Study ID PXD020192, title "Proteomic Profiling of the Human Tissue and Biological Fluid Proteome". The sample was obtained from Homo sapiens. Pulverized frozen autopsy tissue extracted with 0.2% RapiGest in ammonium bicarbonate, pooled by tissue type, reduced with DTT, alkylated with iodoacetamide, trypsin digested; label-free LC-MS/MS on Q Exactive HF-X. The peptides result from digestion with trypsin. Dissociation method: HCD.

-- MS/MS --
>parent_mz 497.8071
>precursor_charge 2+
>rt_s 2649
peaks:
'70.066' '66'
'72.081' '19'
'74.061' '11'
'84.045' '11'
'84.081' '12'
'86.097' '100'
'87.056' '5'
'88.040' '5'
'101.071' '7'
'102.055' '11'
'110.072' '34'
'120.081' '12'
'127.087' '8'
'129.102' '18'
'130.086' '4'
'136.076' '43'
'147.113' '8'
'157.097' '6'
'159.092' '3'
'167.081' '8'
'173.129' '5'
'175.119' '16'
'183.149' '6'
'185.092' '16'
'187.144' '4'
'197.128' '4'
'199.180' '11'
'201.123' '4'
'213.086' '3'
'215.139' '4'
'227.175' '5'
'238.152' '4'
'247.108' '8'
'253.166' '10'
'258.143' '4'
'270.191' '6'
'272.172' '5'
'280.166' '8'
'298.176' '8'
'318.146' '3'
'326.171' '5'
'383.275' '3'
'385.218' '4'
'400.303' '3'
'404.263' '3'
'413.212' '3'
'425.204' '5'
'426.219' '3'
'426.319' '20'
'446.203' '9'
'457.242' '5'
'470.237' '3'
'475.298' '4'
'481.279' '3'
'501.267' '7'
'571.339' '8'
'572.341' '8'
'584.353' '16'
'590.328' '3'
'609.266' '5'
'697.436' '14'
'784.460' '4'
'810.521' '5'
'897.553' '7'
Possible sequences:
1. PSLIPPSKR: confident
Mods: none | Theoretical neutral mass: 993.5971 Da | Precursor mass error: +2.5 ppm | Share of listed intensity explained: 42% | Backbone bonds with an ion: 5 of 8 | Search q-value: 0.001 | Protein match: Epidermal growth factor receptor substrate 15-like 1 (EPS15L1, Q9UBC2) | Residues: 206-214 | Neutral mass: 993.600 Da | Termini: one end was not made by the enzyme
Matched peaks: 70.066 = imm. P; 84.081 = imm. K-NH3; 86.097 = imm. L/I; 157.097 = a2; 167.081 = b2-H2O; 175.119 = y1; 185.092 = b2; 280.166 = b3-H2O; 298.176 = b3; 584.353 = y5; 697.436 = y6; 810.521 = y7; 897.553 = y8